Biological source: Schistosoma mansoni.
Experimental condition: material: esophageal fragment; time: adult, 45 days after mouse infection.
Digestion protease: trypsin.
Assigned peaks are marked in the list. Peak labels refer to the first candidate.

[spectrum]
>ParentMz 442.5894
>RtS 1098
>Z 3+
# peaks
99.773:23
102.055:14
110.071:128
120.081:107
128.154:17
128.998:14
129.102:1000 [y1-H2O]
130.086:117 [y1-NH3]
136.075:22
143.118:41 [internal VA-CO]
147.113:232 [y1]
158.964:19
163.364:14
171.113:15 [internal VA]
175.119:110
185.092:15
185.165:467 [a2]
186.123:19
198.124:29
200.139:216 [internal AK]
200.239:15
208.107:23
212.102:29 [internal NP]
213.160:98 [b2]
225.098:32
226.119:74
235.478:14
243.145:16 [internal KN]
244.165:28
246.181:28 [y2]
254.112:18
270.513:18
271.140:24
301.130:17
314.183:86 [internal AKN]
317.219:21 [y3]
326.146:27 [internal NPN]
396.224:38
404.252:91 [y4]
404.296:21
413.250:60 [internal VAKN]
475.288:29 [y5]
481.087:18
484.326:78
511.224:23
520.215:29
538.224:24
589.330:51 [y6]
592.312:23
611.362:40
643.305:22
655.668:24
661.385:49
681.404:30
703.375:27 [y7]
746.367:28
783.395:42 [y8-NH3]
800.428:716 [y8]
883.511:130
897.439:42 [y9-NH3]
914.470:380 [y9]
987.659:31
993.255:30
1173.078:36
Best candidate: IVAKNPNNASAVK (confidence 0.99)
Monoisotopic mass: 1324.7463 Da; Share of listed intensity explained: 72%; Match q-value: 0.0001; Precursor neutral mass: 1324.746 Da; Order taken from the database: I1-V2, A3-K4